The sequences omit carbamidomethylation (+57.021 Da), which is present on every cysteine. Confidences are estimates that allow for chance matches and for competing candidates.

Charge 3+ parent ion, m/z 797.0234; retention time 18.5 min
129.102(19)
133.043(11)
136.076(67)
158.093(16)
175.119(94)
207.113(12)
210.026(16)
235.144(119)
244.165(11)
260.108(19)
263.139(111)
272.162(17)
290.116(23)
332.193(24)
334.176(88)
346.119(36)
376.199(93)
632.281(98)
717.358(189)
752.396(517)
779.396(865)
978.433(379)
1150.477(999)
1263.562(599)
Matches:
* VYAAGCGQYGVLGDGSDHSYNAK, highly likely
Mods: only the fixed ones
Chemical formula: C102H149N29O36S
Calculated mass: 2388.0441 Da
Matched intensity: 58%
Bonds covered: 6 of 22
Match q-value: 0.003
Source protein: RCC1-like domain-containing protein (PPAR00522_LOCUS13999, A0A7S0V757)
Position in protein: 185-207
Precursor neutral mass: 2388.048 Da
Assignments:
- y1-H2O, 129.102
- imm(C(cam)), 133.043
- imm(Y), 136.076
- a2, 235.144
- b2, 263.139
- y3, 332.193
- b3, 334.176
- int. CGQ, 346.119
- y12²⁺, 632.281
- y9, 978.433
- y11, 1150.477
- y12, 1263.562

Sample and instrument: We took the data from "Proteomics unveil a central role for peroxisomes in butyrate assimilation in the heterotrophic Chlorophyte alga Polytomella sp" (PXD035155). The origin of the sample is Polytomella sp. SAG 198.80. Sample conditions: strain: SAG 198.80; material: cells; medium: HBP medium with butyrate (1 gC/L); time: exponential growth phase. Proteolysis: trypsin. The spectra were recorded on Q Exactive HF.